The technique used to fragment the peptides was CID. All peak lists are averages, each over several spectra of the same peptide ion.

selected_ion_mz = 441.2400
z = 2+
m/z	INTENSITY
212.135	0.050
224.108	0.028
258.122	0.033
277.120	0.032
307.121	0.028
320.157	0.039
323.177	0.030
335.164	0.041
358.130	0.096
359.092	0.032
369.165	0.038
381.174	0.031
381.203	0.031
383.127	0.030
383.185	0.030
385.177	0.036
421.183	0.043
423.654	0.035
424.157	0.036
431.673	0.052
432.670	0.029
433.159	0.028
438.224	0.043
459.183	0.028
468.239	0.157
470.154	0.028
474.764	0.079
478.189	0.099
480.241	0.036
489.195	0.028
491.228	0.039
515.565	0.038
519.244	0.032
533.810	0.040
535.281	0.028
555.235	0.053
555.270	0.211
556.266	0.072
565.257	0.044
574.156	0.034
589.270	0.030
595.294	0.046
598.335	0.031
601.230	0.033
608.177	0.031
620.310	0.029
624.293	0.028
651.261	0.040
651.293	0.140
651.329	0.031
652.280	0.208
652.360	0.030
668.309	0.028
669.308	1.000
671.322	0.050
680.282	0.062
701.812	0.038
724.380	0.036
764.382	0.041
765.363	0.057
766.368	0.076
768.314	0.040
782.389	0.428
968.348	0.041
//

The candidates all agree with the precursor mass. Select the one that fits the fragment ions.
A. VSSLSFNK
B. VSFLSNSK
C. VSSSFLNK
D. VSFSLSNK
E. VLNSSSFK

Candidate E. Tally of matched b and y ions: 1 for A, 1 for B, 1 for C, 1 for D and 6 for E.

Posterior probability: 99%
Interpreted peaks: y6²⁺ at 335.16, y3 at 381.20, y7-NH3²⁺ at 383.19, y4 at 468.24, y5 at 555.27, y5 M+1 at 556.27, y6-H2O at 651.29, y6-NH3 at 652.28, y6 at 669.31, y7-H2O at 764.38, y7-NH3 at 765.36, y7 at 782.39